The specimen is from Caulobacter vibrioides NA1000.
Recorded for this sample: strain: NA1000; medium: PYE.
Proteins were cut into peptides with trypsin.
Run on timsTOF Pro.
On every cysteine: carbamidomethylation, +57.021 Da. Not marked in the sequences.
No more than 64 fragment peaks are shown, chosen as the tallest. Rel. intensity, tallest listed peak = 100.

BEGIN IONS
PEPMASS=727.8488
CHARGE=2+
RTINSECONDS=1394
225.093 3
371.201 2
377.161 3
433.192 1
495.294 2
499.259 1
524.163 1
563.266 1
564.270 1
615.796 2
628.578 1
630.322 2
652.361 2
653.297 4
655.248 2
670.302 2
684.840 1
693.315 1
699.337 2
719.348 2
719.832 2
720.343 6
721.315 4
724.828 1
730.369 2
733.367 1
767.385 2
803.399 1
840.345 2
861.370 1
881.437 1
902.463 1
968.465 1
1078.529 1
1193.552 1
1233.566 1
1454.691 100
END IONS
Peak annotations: 371.201 b3; 377.161 y3; 499.259 b4; 563.266 y5; 1078.529 b9; 1193.552 b10; 1454.691 prec
Ranking:
1. RVDQMVYSVDDK (confidence 0.75)
Neutral mass: 1453.683 Da